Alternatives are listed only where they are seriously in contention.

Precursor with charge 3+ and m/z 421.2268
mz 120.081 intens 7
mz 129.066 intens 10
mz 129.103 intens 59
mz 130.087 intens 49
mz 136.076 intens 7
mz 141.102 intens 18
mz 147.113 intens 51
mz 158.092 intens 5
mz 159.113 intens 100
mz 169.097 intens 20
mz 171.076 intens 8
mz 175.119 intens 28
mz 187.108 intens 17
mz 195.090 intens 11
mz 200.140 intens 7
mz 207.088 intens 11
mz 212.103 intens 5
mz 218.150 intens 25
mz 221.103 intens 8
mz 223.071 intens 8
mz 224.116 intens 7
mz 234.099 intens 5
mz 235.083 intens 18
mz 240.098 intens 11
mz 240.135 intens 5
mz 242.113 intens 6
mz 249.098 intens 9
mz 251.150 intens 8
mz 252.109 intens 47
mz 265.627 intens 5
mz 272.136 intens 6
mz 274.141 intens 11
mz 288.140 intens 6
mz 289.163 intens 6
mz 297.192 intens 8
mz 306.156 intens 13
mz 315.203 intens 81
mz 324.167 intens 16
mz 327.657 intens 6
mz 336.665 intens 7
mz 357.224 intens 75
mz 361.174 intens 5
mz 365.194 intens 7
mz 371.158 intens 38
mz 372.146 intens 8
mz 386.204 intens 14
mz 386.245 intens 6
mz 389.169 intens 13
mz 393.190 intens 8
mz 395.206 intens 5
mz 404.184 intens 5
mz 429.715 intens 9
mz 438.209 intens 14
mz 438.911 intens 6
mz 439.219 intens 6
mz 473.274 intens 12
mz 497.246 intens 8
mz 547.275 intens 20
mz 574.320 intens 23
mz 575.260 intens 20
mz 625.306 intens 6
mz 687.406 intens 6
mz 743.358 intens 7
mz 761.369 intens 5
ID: SVHNHLTSAPAK (prob. 0.99)
Theoretical neutral mass: 1260.6575 Da
Mass error: +0.9 ppm
Bonds covered: 10 of 11
Organism: Homo sapiens
Order not fixed by the main ion series: S1-V2
Peaks accounted for:
mz 120.081 intens 7 (?)
mz 129.066 intens 10 (?)
mz 129.103 intens 59 (y1-H2O)
mz 130.087 intens 49 (y1-NH3)
mz 136.076 intens 7 (?)
mz 141.102 intens 18 (?)
mz 147.113 intens 51 (y1)
mz 158.092 intens 5 (?)
mz 159.113 intens 100 (a2)
mz 169.097 intens 20 (b2-H2O)
mz 171.076 intens 8 (?)
mz 175.119 intens 28 (?)
mz 187.108 intens 17 (b2)
mz 195.090 intens 11 (?)
mz 200.140 intens 7 (y2-H2O)
mz 207.088 intens 11 (?)
mz 212.103 intens 5 (?)
mz 218.150 intens 25 (y2)
mz 221.103 intens 8 (?)
mz 223.071 intens 8 (?)
mz 224.116 intens 7 (internal HN-CO)
mz 234.099 intens 5 (?)
mz 235.083 intens 18 (?)
mz 240.098 intens 11 (?)
mz 240.135 intens 5 (internal APA)
mz 242.113 intens 6 (?)
mz 249.098 intens 9 (?)
mz 251.150 intens 8 (internal HL)
mz 252.109 intens 47 (internal HN)
mz 265.627 intens 5 (?)
mz 272.136 intens 6 (?)
mz 274.141 intens 11 (?)
mz 288.140 intens 6 (b5^2)
mz 289.163 intens 6 (?)
mz 297.192 intens 8 (y3-H2O)
mz 306.156 intens 13 (b3-H2O)
mz 315.203 intens 81 (y3)
mz 324.167 intens 16 (b3)
mz 327.657 intens 6 (?)
mz 336.665 intens 7 (?)
mz 357.224 intens 75 (?)
mz 361.174 intens 5 (?)
mz 365.194 intens 7 (internal NHL)
mz 371.158 intens 38 (?)
mz 372.146 intens 8 (?)
mz 386.204 intens 14 (b7-H2O^2)
mz 386.245 intens 6 (y4)
mz 389.169 intens 13 (internal HNH)
mz 393.190 intens 8 (?)
mz 395.206 intens 5 (b7^2)
mz 404.184 intens 5 (?)
mz 429.715 intens 9 (b8-H2O^2)
mz 438.209 intens 14 (b4)
mz 438.911 intens 6 (?)
mz 439.219 intens 6 (?)
mz 473.274 intens 12 (y5)
mz 497.246 intens 8 (?)
mz 547.275 intens 20 (a5)
mz 574.320 intens 23 (y6)
mz 575.260 intens 20 (b5)
mz 625.306 intens 6 (?)
mz 687.406 intens 6 (y7)
mz 743.358 intens 7 (?)
mz 761.369 intens 5 (?)

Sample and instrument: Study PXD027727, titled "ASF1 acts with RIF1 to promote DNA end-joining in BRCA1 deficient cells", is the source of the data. Origin (species): Homo sapiens. Recorded for this sample: strain: HEK293T; material: cells; genotype: overexpression of SFB-tagged ASF1A; treatment: bait: SFB-ASF1A; extract: tandem affinity purification. Enzyme: trypsin. Acquisition details: instrument Q Exactive HF, fragmentation HCD.